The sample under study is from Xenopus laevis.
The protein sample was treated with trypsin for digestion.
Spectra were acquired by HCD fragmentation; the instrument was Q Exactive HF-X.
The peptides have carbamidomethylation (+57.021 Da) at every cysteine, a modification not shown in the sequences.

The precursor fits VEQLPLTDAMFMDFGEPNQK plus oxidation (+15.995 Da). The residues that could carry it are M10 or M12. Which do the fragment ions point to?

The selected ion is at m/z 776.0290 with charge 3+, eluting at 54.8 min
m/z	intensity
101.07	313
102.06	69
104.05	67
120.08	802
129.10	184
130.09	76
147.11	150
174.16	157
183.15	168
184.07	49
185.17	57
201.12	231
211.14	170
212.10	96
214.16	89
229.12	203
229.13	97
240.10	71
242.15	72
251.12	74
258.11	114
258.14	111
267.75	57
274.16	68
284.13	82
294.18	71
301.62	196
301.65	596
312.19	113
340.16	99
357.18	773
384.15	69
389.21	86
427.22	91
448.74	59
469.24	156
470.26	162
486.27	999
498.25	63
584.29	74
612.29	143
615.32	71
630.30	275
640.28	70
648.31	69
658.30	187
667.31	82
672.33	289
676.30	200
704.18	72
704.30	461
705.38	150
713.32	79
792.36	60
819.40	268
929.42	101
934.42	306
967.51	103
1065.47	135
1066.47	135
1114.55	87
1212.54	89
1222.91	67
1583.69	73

Site = M10; peptide = VEQLPLTDAM[Oxidation]FMDFGEPNQK. The observation of y9 at 1065.47, b10 at 1114.55 and y10 at 1212.54 is consistent with M10 and inconsistent with M12.

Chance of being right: 99%
Peak labels:
- 101.07: immonium Q
- 102.06: immonium E
- 104.05: immonium M
- 120.08: immonium F
- 129.10: y1-H2O
- 130.09: y1-NH3
- 147.11: y1
- 183.15: internal LP-CO
- 201.12: a2
- 211.14: internal LP
- 212.10: internal PN
- 214.16: internal QL-CO
- 229.12: b2
- 240.10: internal EQ-H2O
- 242.15: internal QL
- 258.11: internal EQ
- 258.14: y2-NH3
- 284.13: internal GEP
- 294.18: internal PLT-H2O
- 312.19: internal PLT
- 340.16: internal PNQ
- 357.18: b3
- 389.21: y3
- 427.22: internal PLTD
- 469.24: y4-NH3
- 470.26: b4
- 486.27: y4
- 498.25: internal PLTDA
- 615.32: y5
- 672.33: y6
- 819.40: y7
- 934.42: y8
- 967.51: b9
- 1065.47: y9
- 1066.47: y9 isotope
- 1114.55: b10
- 1212.54: y10